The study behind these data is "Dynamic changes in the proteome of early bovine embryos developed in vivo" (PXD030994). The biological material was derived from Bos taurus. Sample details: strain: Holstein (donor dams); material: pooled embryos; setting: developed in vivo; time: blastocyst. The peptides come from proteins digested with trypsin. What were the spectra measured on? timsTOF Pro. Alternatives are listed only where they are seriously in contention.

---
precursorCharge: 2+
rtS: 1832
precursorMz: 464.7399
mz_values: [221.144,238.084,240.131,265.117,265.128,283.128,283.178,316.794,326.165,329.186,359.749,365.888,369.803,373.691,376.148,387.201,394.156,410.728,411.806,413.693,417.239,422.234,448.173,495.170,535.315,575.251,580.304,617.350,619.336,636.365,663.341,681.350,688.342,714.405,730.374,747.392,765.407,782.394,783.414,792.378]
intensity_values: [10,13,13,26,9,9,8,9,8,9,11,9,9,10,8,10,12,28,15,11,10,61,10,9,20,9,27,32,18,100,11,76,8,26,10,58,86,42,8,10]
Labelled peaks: 422.234 (y3 +FQK), 535.315 (y4 +L), 636.365 (y5 +T), 765.407 (y6 +E), 394.156 (b3 +YET), 619.336 (y5-NH3), 747.392 (y6-H2O), 376.148 (b3-H2O), 265.117 (a2)
Match: YETLFQK (0.99)
Modified residues: none; Formula: C44H65N9O13; Theoretical neutral mass: 927.4702 Da; Precursor mass error: -5.3 ppm; Matched intensity: 45%; Bonds covered: 4 of 6; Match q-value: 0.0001; Species: Bos taurus; Precursor neutral mass: 927.465 Da